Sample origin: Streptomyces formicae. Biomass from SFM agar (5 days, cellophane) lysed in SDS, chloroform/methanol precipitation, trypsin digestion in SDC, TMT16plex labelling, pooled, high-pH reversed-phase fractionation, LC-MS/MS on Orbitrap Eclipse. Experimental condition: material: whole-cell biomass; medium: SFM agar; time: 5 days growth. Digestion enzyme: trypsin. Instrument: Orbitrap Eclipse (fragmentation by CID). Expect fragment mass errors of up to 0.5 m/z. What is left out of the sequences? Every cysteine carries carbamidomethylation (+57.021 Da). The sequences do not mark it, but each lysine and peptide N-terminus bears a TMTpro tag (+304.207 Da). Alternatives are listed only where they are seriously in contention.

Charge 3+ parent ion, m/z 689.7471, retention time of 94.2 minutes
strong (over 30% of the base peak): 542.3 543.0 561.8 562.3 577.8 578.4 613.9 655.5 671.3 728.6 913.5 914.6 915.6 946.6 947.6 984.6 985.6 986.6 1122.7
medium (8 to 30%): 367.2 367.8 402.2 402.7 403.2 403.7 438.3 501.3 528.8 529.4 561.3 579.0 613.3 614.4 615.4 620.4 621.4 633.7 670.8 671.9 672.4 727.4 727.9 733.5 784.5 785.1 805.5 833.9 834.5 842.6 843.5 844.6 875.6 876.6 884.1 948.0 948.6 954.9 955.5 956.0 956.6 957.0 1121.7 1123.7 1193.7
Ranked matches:
1. TTLLAAAHAADLLVVGAR: firm, 99%
Modifications: only the fixed ones; Elemental formula: C86[13C]7H160N24[15N]2O26; Share of listed intensity explained: 30%; Cleavages seen: 11 of 17; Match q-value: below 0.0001; Species: Streptomyces formicae; Observed mass: 2066.219 Da; Order not shown by the fragments: T1-L3, V15-R18
Identified fragments: [(402.2, "y4"), (501.3, "y5"), (542.3, "b8(2+)"), (561.3, "y11(2+)"), (577.8, "b9(2+)"), (613.9, "b10(2+)"), (614.4, "y6"), (615.4, "y6 13C"), (620.4, "b3"), (671.3, "b11(2+)"), (727.4, "y7 or b12(2+)"), (733.5, "b4"), (833.9, "b14(2+)"), (842.6, "y8"), (875.6, "b6"), (913.5, "y9"), (946.6, "b7"), (984.6, "y10"), (1121.7, "y11")]